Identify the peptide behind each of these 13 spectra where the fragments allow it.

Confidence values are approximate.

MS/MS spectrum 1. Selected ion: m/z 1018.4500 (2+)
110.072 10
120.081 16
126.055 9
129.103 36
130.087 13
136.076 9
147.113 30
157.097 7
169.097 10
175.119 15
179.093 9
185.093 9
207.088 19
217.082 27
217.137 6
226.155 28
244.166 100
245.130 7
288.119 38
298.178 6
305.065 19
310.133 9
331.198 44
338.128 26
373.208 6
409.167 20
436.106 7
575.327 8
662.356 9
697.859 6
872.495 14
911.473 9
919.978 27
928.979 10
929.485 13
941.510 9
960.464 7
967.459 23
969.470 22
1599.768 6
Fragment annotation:
* 147.113 = y1 +K
* 244.166 = y2 +P
* 331.198 = y3 +S
* 575.327 = y5 +ML
* 662.356 = y6 +S
* 872.495 = y8 +PL
* 217.082 = b2 +SE
* 288.119 = b3 +A
* 129.103 = y1-H2O
* 130.087 = y1-NH3
* 226.155 = y2-H2O
* 941.510 = y9-H3PO4
* 157.097 = int. SP-CO
* 185.093 = int. SP
* 217.137 = int. ML-CO
* 245.130 = int. ML
* 298.178 = int. PLS
First choice: SEAIAS[Phospho]SRNS[Phospho]PLSMLSPK isolated at M+1
Est. probability: 55%
Lower-ranked matches: SEAIASS[Phospho]RNS[Phospho]PLSMLSPK isolated at M+1 35%
Positional isomers that this scan does not fully resolve.
Precursor neutral mass: 2034.885 Da (M+1 peak)

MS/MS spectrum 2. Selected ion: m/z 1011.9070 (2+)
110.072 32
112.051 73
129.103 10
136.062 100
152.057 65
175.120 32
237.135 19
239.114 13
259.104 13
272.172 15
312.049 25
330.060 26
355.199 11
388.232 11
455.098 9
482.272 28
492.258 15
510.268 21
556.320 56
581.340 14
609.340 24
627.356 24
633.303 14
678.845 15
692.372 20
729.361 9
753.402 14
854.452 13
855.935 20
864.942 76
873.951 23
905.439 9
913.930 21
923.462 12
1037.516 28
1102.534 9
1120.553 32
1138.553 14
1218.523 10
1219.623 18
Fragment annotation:
* 175.120 = y1 +R
* 388.232 = y4 +GGV
* 556.320 = y6 +PA
* 627.356 = y7 +A
* 510.268 = b5
* 609.340 = b6 +V
* 753.402 = y9-H3PO4
* 854.452 = y10-H3PO4
* 355.199 = b4-H2O
* 492.258 = b5-H2O
* 692.372 = b7-H3PO4
* 482.272 = a5
* 581.340 = a6
* 110.072 = imm. H
First choice: GLTTHVT[Phospho]GGS[Phospho]TGS[Phospho]APAGGVR
Est. probability: 80%
Precursor neutral mass: 2021.799 Da

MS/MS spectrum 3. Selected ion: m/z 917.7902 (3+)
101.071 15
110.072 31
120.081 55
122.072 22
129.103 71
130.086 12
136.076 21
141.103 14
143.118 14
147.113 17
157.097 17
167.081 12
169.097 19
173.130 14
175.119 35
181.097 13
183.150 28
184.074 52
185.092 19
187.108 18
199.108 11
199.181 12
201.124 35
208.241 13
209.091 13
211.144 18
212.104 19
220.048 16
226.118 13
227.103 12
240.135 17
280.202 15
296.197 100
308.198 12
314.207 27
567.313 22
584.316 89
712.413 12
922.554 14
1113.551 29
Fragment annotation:
* 175.119 = y1 +R
* 584.316 = y5
* 712.413 = y6 +K
* 922.554 = y8 +PI
* 201.124 = b2 +LS
* 314.207 = b3 +L
* 1113.551 = y20-H3PO4 2+
* 296.197 = b3-H2O
* 173.130 = a2
* 157.097 = int. PS-CO
* 167.081 = int. PS-H2O
* 183.150 = int. IP-CO
* 185.092 = int. PS
* 211.144 = int. IP
* 226.118 = int. PQ
* 101.071 = imm. Q
* 120.081 = imm. F
First choice: LSLIPSEESPSKMDFS[Phospho]PIKPPQSR isolated at M+1
Est. probability: 60%
Lower-ranked matches: LSLIPSEES[Phospho]PSKMDFSPIKPPQSR isolated at M+1 15%; LSLIPSEESPS[Phospho]KMDFSPIKPPQSR isolated at M+1 10%; LSLIPS[Phospho]EESPSKMDFSPIKPPQSR isolated at M+1 5%
Positional isomers that this scan does not fully resolve.
Precursor neutral mass: 2750.349 Da (M+1 peak)

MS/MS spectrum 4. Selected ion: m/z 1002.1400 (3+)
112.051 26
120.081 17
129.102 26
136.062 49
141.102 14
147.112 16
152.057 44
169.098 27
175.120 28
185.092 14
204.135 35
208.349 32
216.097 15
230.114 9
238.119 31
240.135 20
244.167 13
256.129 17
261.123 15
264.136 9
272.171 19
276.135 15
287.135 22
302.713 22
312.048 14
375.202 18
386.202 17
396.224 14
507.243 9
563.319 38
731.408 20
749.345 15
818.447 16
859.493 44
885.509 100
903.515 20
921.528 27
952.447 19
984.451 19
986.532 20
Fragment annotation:
* 147.112 = y1 +K
* 204.135 = y2 +G
* 563.319 = y5 +PYV
* 731.408 = y7 +PA
* 818.447 = y8 +S
* 986.532 = y10 +PA
* 216.097 = b3 +ASG
* 287.135 = b4 +A
* 386.202 = b5 +V
* 129.102 = y1-H2O
* 238.119 = int. SPA-H2O
* 240.135 = int. APA
* 256.129 = int. SPA
First choice: ASGAVVGSGTNSPAPASPAAAES[Phospho]PASPAPYVGK isolated at M+1
Est. probability: 65%
Lower-ranked matches: ASGAVVGSGTNS[Phospho]PAPASPAAAESPASPAPYVGK isolated at M+1 10%; ASGAVVGSGTNSPAPAS[Phospho]PAAAESPASPAPYVGK isolated at M+1 10%
Positional isomers that this scan does not fully resolve.
Precursor neutral mass: 3003.398 Da (M+1 peak)

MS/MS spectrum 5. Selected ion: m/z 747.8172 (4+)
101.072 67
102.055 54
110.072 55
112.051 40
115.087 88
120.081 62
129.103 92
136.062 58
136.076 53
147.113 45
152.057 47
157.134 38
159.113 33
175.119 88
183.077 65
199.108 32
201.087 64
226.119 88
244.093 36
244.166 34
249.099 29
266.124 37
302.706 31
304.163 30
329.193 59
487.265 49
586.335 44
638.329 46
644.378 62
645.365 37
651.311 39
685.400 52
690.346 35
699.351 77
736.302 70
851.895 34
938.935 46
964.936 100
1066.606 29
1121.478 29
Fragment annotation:
* 175.119 = y1 +R
* 304.163 = y2 +E
* 651.311 = y5 +AFE
* 1121.478 = y9
* 736.302 = b6
* 851.895 = y14-H3PO4 2+
* 964.936 = y16-H3PO4 2+
* 638.329 = b6-H3PO4
* 159.113 = a2
* 101.072 = imm. Q
* 102.055 = imm. E
* 120.081 = imm. F
First choice: SVRS[Phospho]PEPQPELS[Phospho]QRDPEEDAFEER isolated at M+1
Est. probability: 75%
Lower-ranked matches: S[Phospho]VRSPEPQPELS[Phospho]QRDPEEDAFEER isolated at M+1 15%
Positional isomers that this scan does not fully resolve.
Precursor neutral mass: 2987.240 Da (M+1 peak)

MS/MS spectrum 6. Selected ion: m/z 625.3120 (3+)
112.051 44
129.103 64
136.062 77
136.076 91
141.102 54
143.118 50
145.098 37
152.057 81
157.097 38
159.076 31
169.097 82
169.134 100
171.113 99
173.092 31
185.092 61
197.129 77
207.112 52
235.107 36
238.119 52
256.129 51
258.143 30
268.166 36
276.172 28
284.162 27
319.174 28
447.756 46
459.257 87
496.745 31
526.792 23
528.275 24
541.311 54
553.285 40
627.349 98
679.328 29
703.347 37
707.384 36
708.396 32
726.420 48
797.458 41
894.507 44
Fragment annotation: no ion series assigned
First choice: none found
Precursor neutral mass: 1872.914 Da

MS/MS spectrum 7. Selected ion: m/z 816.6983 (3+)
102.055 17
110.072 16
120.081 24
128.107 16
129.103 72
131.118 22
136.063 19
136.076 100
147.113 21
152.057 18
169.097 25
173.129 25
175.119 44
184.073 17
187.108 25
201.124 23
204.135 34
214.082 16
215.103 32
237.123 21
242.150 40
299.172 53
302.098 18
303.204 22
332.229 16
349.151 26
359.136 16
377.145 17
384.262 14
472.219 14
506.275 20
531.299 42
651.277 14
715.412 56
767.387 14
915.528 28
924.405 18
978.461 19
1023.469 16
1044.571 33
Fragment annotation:
* 147.113 = y1 +K
* 204.135 = y2 +G
* 332.229 = y3 +K
* 978.461 = y9
* 215.103 = b2 +VD
* 129.103 = y1-H2O
* 187.108 = a2
* 302.098 = int. DEG
* 102.055 = imm. E
* 136.076 = imm. Y
First choice: VDEGYISQGPNKT[Phospho]PDTSMDKGK isolated at M+1
Est. probability: 50%
Precursor neutral mass: 2447.073 Da (M+1 peak)

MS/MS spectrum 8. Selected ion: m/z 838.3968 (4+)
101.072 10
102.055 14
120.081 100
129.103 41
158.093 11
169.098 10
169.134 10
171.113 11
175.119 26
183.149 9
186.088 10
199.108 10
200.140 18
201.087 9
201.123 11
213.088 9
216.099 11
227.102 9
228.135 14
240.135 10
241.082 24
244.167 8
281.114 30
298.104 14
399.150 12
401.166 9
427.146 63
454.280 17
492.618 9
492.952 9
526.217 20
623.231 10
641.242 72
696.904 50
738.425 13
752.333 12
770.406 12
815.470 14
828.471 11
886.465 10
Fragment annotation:
* 175.119 = y1 +R
* 696.904 = y13 2+
* 886.465 = y16 2+ +PTT[Phospho]
* 186.088 = b2 +NA
* 738.425 = y14-H3PO4 2+
* 158.093 = a2
* 101.072 = imm. Q
* 102.055 = imm. E
First choice: NADEM[Oxidation]GDSVSDLSQLPTT[Phospho]PTISTRPGPTPLR isolated at M+1
Est. probability: 25%
Precursor neutral mass: 3349.558 Da (M+1 peak)

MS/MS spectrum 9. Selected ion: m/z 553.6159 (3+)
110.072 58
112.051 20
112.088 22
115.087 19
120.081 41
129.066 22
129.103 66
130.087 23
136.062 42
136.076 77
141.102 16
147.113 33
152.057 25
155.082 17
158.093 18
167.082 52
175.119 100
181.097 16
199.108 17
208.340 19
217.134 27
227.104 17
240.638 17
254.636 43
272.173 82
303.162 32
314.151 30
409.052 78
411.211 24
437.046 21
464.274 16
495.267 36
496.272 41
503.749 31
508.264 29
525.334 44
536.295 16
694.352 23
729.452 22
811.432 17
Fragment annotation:
* 147.113 = y1 +K
* 729.452 = y7
* 129.103 = y1-H2O
* 130.087 = y1-NH3
* 411.211 = b4-H3PO4
* 508.264 = b5-H3PO4
* 254.636 = b5-H3PO4 2+
* 303.162 = b6-H3PO4 2+
* 112.088 = imm. R-NH3
First choice: QRGS[Phospho]PPPEPTLTAVK isolated at M+1
Est. probability: 90%
Mods: phosphorylation on S4 | Monoisotopic mass: 1656.8236 Da | Bonds covered: 2 of 14 | Precursor neutral mass: 1657.826 Da (M+1 peak)

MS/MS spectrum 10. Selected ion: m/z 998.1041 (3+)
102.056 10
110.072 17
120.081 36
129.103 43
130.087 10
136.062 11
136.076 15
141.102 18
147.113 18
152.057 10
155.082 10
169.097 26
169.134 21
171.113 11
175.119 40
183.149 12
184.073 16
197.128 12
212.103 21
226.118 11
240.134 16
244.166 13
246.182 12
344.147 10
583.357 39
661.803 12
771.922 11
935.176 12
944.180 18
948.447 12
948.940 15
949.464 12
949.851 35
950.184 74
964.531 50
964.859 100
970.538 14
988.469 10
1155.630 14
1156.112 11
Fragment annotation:
* 147.113 = y1 +K
* 246.182 = y2 +V
* 988.469 = b9
* 129.103 = y1-H2O
* 130.087 = y1-NH3
* 169.097 = b2-NH3
* 102.056 = imm. E
* 136.076 = imm. Y
First choice: KGQTVDLDMLDDAPAPVSDY[Phospho]MDASEVK isolated at M+2
Est. probability: 20%
Lower-ranked matches: KGQTVDLDMLDDAPAPVSDYMDAS[Phospho]EVK isolated at M+2 10%; KGQTVDLDMLDDAPAPVS[Phospho]DYMDASEVK isolated at M+2 10%
Positional isomers that this scan does not fully resolve.
Precursor neutral mass: 2991.290 Da (M+2 peak)

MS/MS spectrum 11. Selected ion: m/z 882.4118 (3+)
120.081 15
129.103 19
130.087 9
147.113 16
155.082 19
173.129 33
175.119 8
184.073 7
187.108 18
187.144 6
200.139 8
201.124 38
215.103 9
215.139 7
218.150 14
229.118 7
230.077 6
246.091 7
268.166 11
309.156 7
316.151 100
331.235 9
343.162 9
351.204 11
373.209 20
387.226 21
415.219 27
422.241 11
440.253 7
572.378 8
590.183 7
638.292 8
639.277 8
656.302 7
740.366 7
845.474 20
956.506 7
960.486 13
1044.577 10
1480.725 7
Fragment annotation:
* 147.113 = y1 +K
* 218.150 = y2 +A
* 331.235 = y3 +I
* 572.378 = y5 +LQ
* 845.474 = y8 +GTD
* 1044.577 = y10 +AQ
* 129.103 = y1-H2O
* 130.087 = y1-NH3
* 200.139 = y2-H2O
* 201.124 = y2-NH3
* 956.506 = y9-NH3
* 656.302 = b8-H3PO4
* 343.162 = int. IND
First choice: ASSS[Phospho]ANGVM[Oxidation]NINDLEAQGTDLQIAK isolated at M+2
Est. probability: 30%
Lower-ranked matches: AS[Phospho]SSANGVM[Oxidation]NINDLEAQGTDLQIAK isolated at M+2 30%; ASS[Phospho]SANGVM[Oxidation]NINDLEAQGTDLQIAK isolated at M+2 25%
Positional isomers that this scan does not fully resolve.
Precursor neutral mass: 2644.214 Da (M+2 peak)

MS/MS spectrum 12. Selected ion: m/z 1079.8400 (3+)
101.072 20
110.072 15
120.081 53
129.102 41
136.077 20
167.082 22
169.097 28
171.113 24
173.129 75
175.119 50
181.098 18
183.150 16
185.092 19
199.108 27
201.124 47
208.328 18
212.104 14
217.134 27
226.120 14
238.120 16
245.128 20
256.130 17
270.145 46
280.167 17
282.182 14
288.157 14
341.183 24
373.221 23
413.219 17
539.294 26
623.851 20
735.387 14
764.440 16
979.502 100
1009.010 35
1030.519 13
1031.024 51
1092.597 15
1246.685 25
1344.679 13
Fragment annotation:
* 175.119 = y1 +R
* 735.387 = y7
* 979.502 = y9 +PF
* 1092.597 = y10 +L
* 245.128 = y4-NH3 2+
* 238.120 = int. PTG-H2O
* 256.130 = int. PTG
* 101.072 = imm. Q
* 120.081 = imm. F
First choice: MFS[Phospho]GIGTGVGAMSPIPTGM[Oxidation]QQLPFTGASLMR isolated at M+1
Est. probability: 20%
Lower-ranked matches: MFSGIGTGVGAM[Oxidation]S[Phospho]PIPTGMQQLPFTGASLMR isolated at M+1 15%; MFS[Phospho]GIGTGVGAM[Oxidation]SPIPTGMQQLPFTGASLMR isolated at M+1 5%
Positional isomers that this scan does not fully resolve.
Precursor neutral mass: 3236.498 Da (M+1 peak)

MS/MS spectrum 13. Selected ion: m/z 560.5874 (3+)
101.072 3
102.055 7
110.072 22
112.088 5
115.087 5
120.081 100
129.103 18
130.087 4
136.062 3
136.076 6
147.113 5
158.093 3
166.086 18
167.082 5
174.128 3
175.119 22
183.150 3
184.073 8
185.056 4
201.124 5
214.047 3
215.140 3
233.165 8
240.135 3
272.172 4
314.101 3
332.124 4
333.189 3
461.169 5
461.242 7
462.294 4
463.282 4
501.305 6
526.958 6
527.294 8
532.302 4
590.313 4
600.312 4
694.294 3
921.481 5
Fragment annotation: no ion series assigned
First choice: not identified
Precursor neutral mass: 1678.740 Da

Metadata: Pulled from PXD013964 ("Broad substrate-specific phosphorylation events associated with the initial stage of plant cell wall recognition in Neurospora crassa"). The sample material stems from Neurospora crassa. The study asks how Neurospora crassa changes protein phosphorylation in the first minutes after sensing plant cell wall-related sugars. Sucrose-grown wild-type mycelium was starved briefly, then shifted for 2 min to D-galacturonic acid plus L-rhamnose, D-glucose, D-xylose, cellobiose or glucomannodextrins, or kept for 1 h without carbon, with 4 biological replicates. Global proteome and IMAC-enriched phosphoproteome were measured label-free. The peptides result from digestion with trypsin. Mass spectrometer: Q Exactive.